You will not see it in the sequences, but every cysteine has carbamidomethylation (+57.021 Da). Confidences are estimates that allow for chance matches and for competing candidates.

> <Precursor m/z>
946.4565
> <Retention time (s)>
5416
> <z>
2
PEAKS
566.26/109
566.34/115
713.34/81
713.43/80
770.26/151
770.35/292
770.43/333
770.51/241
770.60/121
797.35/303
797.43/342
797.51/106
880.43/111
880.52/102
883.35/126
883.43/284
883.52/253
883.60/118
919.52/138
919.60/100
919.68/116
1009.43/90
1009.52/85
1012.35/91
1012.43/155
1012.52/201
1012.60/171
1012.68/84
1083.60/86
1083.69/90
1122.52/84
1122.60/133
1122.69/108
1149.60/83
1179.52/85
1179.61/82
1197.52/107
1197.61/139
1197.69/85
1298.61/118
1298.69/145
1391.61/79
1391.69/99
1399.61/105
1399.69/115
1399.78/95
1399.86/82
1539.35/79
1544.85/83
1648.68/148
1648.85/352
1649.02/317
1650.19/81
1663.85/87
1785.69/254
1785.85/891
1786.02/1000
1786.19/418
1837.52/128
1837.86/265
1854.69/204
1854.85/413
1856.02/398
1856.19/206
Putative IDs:
1) DITYTTNAELGFDYLR [very likely, 90%]
Modified residues: none
Chemical formula: C85H126N20O29
Mass error: -0.8 ppm
Intensity explained: 18%
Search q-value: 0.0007
Measured neutral mass: 1890.898 Da
Labelled peaks:
| m/z | ion |
|---|---|
| 566.34 | y4 |
| 713.34 | y5 |
| 770.43 | y6 |
| 883.43 | y7 |
| 1012.52 | y8 |
| 1083.69 | y9 |
| 1197.61 | y10 |
| 1298.69 | y11 |
| 1399.69 | y12 |
| 1663.85 | y14 |
| 880.43 | b8 |
| 1009.43 | b9 |
| 1122.60 | b10 |
| 1179.52 | b11 |
| 1544.85 | y13-H2O |

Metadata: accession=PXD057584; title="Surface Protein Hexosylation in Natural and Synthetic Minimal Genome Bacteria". Organisms in this study: Mycoplasmoides genitalium G37 and Mycoplasma mycoides subsp. capri str. GM12. Stationary-phase cells grown in SP4 with maltose, PBS-washed, osmotically lysed, membranes pelleted at 36,000 x g; Rapigest, reduction/alkylation, trypsin/Lys-C digest, C18 cleanup; nanoLC C18 on Orbitrap Velos Pro, top-18 CID DDA. Conditions of this sample: strain: JCVI-Syn3A; material: membrane-enriched cell fraction; genotype: synthetic minimal genome; medium: SP4 medium with 3 mg/mL maltose; time: stationary phase; extract: trypsin/Lys-C digest, C18 cleanup. The proteins were cleaved with trypsin. Acquisition instrument: LTQ Orbitrap Velos Pro. Fragment masses are of low resolution, good to about 0.5 m/z.